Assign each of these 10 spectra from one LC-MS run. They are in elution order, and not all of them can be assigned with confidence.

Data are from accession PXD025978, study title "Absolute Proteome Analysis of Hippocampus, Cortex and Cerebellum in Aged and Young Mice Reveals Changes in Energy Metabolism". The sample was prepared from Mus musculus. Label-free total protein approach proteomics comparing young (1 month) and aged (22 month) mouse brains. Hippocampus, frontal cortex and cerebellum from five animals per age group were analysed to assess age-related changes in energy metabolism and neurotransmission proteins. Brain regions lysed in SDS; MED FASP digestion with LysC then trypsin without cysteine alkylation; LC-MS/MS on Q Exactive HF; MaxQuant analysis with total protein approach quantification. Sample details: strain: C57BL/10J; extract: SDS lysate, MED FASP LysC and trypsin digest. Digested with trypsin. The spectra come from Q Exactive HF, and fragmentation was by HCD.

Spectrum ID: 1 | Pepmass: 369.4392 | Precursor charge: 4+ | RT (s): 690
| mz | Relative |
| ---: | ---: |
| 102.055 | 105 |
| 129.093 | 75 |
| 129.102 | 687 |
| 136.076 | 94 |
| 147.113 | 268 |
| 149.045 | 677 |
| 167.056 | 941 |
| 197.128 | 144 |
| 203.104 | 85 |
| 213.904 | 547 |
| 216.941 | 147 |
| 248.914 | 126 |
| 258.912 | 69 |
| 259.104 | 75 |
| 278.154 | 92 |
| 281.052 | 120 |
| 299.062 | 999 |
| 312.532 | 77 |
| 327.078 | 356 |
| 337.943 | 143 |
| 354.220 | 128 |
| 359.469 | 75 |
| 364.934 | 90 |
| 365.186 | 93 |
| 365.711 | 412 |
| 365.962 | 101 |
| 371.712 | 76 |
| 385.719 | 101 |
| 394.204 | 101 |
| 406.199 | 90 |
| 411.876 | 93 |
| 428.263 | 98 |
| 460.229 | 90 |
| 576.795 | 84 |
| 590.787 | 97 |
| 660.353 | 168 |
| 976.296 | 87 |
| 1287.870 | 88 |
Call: no confident match

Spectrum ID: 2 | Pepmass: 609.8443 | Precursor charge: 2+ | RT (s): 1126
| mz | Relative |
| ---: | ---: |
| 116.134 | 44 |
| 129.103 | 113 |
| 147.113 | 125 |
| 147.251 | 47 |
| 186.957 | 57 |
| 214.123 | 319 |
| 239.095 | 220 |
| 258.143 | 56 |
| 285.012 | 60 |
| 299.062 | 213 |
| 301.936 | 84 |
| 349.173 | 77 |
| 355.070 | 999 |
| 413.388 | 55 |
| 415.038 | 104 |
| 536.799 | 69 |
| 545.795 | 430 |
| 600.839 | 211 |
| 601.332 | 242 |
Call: not identified

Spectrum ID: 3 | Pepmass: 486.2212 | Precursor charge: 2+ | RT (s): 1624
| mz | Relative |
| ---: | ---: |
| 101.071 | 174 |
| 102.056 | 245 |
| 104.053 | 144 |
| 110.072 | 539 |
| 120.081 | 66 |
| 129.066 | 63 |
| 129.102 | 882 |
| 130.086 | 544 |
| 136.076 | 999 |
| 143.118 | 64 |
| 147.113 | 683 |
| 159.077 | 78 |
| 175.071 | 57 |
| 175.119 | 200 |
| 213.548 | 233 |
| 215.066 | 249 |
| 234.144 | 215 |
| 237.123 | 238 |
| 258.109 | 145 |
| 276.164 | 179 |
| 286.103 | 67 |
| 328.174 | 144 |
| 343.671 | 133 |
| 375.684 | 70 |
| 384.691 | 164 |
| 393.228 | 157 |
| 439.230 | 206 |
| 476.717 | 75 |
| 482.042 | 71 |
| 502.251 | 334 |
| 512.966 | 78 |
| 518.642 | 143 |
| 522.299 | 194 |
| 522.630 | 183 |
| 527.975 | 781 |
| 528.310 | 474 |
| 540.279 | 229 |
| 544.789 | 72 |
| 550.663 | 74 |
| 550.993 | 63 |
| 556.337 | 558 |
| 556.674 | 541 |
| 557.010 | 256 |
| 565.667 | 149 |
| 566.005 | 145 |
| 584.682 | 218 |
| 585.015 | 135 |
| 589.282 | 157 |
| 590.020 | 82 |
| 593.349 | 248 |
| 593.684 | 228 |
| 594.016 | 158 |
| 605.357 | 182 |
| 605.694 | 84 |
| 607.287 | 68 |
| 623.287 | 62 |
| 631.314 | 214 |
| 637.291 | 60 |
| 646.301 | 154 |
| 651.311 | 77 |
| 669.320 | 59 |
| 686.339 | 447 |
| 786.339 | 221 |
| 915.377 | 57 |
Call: [Acetyl]-GDAPSPEEK [favoured]
Ions assigned: 129.102 (y1-H2O) | 147.113 (y1) | 130.086 (y1-NH3) | 686.339 (y6) | 502.251 (y4) | 215.066 (b2) | 102.056 (immonium E) | 589.282 (y5) | 258.109 (a3) | 343.671 (y6 2+) | 286.103 (b3)

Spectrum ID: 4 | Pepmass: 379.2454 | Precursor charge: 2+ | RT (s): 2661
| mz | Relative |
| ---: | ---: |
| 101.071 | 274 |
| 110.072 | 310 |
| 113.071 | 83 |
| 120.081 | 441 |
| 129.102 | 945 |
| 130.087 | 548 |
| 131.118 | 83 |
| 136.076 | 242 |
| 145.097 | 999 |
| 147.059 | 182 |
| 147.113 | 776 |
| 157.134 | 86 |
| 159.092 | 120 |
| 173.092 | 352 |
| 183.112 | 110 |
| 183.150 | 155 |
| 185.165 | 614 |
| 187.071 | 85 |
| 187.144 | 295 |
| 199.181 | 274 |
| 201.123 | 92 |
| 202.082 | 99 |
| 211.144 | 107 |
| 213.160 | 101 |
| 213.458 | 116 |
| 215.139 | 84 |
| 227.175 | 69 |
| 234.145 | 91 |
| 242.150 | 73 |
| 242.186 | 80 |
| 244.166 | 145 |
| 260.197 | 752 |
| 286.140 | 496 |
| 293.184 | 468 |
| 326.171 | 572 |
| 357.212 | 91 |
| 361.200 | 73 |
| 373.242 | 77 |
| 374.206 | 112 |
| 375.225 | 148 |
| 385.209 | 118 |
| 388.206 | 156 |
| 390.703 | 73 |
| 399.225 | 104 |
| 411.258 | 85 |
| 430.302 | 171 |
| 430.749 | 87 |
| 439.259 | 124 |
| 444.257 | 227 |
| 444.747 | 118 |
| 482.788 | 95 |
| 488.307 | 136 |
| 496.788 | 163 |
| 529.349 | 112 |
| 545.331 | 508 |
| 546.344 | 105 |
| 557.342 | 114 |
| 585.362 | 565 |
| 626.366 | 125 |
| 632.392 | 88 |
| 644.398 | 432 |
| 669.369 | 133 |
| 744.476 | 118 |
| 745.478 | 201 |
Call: IVDAVIK [probable]
Formula: C35H64N8O10; Source protein: SWI/SNF-related matrix-associated actin-dependent regulator of chromatin subfamily A member 4 (Smarca4, Q3TKT4)
Ions assigned: 129.102 (y1-H2O) | 147.113 (y1) | 260.197 (y2) | 185.165 (a2) | 130.087 (y1-NH3) | 545.331 (y5) | 286.140 (int VDA) | 644.398 (y6) | 430.302 (y4) | 385.209 (int VDAV) | 399.225 (b4) | 213.160 (b2) | 242.186 (y2-H2O)

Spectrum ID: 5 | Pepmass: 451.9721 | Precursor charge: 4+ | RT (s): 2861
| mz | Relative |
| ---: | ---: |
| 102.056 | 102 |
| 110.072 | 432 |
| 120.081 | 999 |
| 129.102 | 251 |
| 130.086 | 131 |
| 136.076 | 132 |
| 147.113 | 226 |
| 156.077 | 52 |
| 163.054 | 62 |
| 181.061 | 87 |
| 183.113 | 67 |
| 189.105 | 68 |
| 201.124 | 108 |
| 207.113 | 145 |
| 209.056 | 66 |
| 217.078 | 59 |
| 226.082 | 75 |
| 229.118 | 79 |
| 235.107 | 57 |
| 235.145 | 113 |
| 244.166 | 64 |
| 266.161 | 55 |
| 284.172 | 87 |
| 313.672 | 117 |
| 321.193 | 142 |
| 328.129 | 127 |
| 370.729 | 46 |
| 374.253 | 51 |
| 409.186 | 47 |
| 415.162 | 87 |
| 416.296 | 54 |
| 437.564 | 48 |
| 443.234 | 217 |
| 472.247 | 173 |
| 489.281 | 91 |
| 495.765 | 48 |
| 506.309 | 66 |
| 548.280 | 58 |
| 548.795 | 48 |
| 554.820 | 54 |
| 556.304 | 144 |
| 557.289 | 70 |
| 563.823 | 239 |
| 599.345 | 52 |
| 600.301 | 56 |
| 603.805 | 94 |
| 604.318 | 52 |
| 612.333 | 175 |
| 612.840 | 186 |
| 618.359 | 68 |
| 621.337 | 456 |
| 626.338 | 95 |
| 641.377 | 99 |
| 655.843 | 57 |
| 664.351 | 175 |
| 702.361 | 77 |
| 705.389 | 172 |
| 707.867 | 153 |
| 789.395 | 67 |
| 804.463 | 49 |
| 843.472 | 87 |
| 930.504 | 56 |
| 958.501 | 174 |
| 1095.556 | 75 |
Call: not identified

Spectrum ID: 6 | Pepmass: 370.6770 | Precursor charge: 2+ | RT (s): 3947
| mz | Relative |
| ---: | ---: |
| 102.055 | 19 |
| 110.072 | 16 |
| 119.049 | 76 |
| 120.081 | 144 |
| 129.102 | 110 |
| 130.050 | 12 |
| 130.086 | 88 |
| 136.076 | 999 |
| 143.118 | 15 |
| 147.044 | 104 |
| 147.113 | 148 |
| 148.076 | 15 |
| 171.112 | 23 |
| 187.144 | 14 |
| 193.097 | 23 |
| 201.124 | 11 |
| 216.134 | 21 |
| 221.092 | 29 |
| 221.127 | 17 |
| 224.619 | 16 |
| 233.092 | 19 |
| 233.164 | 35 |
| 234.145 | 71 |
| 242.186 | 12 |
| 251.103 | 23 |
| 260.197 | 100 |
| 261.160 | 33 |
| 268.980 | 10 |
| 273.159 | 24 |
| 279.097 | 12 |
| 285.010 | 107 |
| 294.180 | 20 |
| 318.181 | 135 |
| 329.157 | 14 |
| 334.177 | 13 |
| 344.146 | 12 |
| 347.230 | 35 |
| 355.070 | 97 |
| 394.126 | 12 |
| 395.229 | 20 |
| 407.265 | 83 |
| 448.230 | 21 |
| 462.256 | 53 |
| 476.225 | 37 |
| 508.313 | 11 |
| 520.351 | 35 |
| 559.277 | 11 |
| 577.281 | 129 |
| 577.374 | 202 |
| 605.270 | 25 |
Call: not identified
Some peaks fit a peptide that may have been co-isolated: DRGFELTFK [z=3] - 147.113 (y1) | 294.180 (y2) | 329.157 (b3) | 395.229 (y3) | 476.225 (b4) | 508.313 (y4) | 605.270 (b5)

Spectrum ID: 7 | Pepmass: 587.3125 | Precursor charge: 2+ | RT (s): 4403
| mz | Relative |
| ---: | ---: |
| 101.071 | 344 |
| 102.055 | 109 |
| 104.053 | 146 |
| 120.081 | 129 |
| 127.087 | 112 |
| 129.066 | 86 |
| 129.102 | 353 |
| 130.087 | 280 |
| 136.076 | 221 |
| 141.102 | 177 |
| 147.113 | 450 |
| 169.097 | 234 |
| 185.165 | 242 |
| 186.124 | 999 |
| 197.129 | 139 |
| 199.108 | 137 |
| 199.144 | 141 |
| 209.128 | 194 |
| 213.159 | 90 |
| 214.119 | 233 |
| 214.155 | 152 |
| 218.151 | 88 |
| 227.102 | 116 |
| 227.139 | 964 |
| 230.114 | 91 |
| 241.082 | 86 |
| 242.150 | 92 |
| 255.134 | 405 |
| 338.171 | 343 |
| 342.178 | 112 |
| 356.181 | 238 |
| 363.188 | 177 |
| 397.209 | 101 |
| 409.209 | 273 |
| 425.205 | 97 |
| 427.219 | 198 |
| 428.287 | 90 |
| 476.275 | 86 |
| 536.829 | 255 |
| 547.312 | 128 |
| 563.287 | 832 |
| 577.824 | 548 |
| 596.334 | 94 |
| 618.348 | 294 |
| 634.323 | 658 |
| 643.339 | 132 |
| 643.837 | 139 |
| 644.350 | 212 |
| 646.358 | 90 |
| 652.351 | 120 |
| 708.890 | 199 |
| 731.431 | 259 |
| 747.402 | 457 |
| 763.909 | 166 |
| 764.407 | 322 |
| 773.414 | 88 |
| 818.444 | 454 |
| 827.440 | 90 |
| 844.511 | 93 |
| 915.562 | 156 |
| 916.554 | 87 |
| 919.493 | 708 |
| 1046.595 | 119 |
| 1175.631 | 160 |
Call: no reliable match
Some peaks fit a peptide that may have been co-isolated: QEALLAAISEK [z=2] - 147.113 (y1) | 363.188 (y3) | 476.275 (y4) | 547.312 (y5) | 618.348 (y6) | 731.431 (y7) | 844.511 (y8)

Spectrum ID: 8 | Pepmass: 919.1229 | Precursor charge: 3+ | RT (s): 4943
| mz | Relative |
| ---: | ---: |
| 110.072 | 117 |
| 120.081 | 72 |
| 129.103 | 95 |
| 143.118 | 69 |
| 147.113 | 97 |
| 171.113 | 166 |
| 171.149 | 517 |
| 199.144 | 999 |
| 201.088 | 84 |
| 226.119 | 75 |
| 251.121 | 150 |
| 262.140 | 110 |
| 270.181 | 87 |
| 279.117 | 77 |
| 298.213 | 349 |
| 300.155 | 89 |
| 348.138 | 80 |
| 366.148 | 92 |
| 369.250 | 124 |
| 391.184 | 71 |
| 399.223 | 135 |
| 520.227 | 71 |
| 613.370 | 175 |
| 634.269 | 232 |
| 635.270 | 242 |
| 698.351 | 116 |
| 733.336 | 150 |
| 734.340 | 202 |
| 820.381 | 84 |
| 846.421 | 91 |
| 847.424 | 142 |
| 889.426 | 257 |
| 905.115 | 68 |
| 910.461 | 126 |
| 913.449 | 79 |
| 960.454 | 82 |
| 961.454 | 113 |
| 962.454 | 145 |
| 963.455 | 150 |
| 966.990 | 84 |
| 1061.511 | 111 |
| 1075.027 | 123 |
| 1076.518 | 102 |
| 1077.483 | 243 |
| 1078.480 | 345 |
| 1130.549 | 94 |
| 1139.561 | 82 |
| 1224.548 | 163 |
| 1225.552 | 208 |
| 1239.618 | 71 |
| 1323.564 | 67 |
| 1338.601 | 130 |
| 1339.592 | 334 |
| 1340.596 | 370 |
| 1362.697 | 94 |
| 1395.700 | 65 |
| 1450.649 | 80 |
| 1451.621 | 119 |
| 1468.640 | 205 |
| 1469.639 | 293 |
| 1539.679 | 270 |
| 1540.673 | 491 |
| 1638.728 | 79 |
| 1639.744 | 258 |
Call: MFSLQSEGDEQQGSRYSVIPQIQK [probable]
Formula: C118H187N33O41S; Source protein: F-box only protein 4 (Fbxo4, Q8CHQ0)
Ions assigned: 613.370 (y5) | 251.121 (a2) | 1075.027 (y19 2+) | 147.113 (y1) | 129.103 (y1-H2O) | 1130.549 (y20-NH3 2+) | 366.148 (b3) | 966.990 (y17 2+) | 348.138 (b3-H2O) | 913.449 (parent-NH3 3+) | 279.117 (b2) | 120.081 (immonium F)
Likely also present: VVVAENFDDIVNEEDK [z=2] - 199.144 (b2) | 262.140 (y2) | 298.213 (b3) | 369.250 (b4) | 391.184 (y3) | 520.227 (y4) | 634.269 (y5) | 733.336 (y6) | 846.421 (y7) | 961.454 (y8)

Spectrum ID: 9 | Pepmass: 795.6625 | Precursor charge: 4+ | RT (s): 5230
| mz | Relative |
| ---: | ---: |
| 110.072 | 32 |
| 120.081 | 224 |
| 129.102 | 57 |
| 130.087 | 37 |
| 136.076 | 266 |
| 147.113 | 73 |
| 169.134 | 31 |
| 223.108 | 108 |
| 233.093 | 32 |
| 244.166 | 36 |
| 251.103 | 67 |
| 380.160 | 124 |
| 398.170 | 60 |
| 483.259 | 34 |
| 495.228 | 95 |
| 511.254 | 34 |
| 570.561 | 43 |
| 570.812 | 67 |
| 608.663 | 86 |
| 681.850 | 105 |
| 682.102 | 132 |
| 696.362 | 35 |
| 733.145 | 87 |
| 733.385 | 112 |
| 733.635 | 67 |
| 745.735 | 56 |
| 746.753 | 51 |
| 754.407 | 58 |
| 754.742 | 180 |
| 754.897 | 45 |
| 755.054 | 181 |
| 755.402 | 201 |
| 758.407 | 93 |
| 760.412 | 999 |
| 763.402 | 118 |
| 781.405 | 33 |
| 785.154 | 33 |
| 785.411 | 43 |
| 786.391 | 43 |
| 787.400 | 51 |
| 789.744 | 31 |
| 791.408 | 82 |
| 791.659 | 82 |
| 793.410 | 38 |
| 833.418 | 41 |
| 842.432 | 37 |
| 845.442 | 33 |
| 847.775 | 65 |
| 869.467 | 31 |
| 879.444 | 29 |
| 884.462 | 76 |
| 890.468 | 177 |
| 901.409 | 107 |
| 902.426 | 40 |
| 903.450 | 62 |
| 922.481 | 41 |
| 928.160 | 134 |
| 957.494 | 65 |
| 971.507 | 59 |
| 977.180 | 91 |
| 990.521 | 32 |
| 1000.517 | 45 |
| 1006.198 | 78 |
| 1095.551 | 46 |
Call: no confident match

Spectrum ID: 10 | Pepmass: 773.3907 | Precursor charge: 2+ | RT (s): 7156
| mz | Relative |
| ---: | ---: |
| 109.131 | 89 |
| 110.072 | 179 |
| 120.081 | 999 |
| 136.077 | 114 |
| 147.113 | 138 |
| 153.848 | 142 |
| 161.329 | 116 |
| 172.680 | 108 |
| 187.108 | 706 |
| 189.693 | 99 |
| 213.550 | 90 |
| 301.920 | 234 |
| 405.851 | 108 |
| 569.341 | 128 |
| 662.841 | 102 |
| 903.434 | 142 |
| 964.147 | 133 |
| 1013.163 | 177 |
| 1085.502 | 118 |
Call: unidentified